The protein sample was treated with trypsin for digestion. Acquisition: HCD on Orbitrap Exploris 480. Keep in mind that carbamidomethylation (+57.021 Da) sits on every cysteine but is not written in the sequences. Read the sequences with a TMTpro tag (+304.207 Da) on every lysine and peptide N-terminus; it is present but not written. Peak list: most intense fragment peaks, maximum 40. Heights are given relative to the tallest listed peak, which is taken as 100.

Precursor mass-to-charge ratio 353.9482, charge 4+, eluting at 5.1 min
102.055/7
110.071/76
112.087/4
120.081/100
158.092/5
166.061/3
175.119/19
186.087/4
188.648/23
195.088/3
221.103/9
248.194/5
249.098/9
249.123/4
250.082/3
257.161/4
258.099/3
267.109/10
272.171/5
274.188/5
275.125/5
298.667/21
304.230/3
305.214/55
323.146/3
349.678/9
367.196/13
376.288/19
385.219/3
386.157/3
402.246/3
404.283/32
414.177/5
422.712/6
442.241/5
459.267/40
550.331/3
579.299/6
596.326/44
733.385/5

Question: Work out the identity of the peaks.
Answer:
ion	m/z
y1 +R	175.119
y2 +V	274.188
y3 +Q	402.246
y4 +G	459.267
y5 +H	596.326
y5 2+	298.667
y6 +H	733.385
y6 2+	367.196
b1 +V	404.283
y1-NH3	158.092
y2-NH3	257.161
y3-NH3	385.219
y4-NH3	442.241
y5-NH3	579.299
y7-H2O 2+	422.712
a1	376.288
internal GQ	186.087
internal HG	195.088
internal EH-H2O	249.098
internal EH	267.109
internal HH	275.125
internal HGQ	323.146
internal FEH	414.177
imm(E)	102.055
imm(H)	110.071
imm(R-NH3)	112.087
imm(F)	120.081
intact tag	305.214

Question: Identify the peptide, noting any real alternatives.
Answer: VFEHHGQVR (very strong, 99%)

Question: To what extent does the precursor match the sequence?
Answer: The theoretical m/z is 353.9484, which gives an error of -0.6 ppm.

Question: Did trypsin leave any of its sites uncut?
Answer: No, none.